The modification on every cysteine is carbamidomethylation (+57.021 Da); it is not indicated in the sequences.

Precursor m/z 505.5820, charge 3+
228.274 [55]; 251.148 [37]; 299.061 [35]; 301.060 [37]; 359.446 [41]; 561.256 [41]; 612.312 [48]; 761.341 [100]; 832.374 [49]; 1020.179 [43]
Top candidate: RAQQQAAAEEQER
Match confidence: 90%
PTMs: none | Chemical formula: C59H99N23O24 | Share of listed intensity explained: 49% | Bond coverage: 4 of 12 | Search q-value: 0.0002 | From protein: AMIN domain-containing protein (MXAN_2707, Q1D8U9) | Location: 299-311 | Neutral mass: 1513.724 Da | Order not fixed by the main ion series: R1-Q5, A8-E9, E10-R13
Assignments:
228.274 [55] (none); 251.148 [37] (none); 299.061 [35] (none); 301.060 [37] (none); 359.446 [41] (none); 561.256 [41] (y4+); 612.312 [48] (b5+); 761.341 [100] (y6+); 832.374 [49] (y7+); 1020.179 [43] (none)

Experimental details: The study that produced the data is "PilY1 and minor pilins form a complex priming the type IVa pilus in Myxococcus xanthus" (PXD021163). The sample derives from Myxococcus xanthus DK 1622. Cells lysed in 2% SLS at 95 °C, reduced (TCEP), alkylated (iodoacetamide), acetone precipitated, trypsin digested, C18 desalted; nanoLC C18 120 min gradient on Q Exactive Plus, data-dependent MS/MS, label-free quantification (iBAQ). The protease used was trypsin.